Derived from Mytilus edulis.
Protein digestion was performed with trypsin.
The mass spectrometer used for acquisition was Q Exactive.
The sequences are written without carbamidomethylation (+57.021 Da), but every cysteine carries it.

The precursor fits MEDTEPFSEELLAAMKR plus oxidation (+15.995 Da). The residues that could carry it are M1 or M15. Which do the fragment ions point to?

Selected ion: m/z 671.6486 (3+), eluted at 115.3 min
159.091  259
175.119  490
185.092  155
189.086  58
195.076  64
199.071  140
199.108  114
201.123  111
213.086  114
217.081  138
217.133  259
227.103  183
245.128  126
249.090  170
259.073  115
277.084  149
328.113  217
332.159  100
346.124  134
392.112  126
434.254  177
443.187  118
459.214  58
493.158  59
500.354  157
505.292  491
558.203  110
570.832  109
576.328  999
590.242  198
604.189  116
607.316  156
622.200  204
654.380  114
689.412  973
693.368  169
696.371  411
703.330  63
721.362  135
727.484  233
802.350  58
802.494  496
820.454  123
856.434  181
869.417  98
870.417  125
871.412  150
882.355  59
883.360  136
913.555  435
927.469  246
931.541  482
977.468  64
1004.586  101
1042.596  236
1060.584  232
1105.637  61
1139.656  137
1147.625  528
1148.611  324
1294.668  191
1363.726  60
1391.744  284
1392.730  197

M(ox)EDTEPFSEELLAAMKR, with M1 as the site. Evidence: y5 at 576.328, y6 at 689.412 and y10 at 1147.625. Fits M1. Does not fit M15.

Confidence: 0.99
Peak labels: 175.12: y1; 189.09: DT-CO internal; 199.07: DT-H2O internal; 199.11: EP-CO internal; 213.09: b2-CH4SO; 217.08: DT internal; 217.13: PF-CO internal; 227.10: EP internal; 245.13: PF internal; 249.09: a2; 259.07: b2-H2O; 277.08: b2; 328.11: b3-CH4SO; 332.16: PFS internal; 346.12: EDT internal; 392.11: b3; 434.25: y3; 493.16: b4; 505.29: y4; 558.20: b5-CH4SO; 576.33: y5; 590.24: PFSEE internal; 604.19: b5-H2O; 622.20: b5; 689.41: y6; 696.37: y12^2; 703.33: PFSEEL internal; 802.49: y7; 931.54: y8; 1060.58: y9; 1147.63: y10; 1294.67: y11; 1391.74: y12